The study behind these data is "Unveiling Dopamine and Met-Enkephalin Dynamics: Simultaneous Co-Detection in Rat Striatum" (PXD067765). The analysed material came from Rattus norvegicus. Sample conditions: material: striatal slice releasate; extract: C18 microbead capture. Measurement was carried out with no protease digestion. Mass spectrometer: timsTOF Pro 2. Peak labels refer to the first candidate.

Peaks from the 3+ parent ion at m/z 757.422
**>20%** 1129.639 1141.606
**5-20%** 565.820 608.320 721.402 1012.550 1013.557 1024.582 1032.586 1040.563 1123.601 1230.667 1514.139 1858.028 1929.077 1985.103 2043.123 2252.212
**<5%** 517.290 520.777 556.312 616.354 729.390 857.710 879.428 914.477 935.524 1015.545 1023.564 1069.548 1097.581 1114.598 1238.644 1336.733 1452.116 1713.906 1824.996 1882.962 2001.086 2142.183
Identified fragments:
y6: 608.320
y7 +L: 721.402
y9 +TI: 935.524
y10 +P: 1032.586
y11 +P: 1129.639
y12 +T: 1230.667
y18: 1858.028
y19 +A: 1929.077
y21 +GG: 2043.123
y22 +V: 2142.183
b12: 1040.563
b12++: 520.777
b13 +T: 1141.606
b14 +P: 1238.644
y10-NH3: 1015.545
y11-H2O++: 556.312
y21-NH3++: 1013.557
b13-H2O: 1123.601
a12: 1012.550
ID: AGVGGAGRPFGLTPPTILKSSSLS (0.90)
Modified residues: none
Formula: C101H168N28O31
Intensity explained: 76%
Bond coverage: 10 of 23
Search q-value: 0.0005
Order taken from the database: A1-G2, G7-L12, T16-I17, K19-S24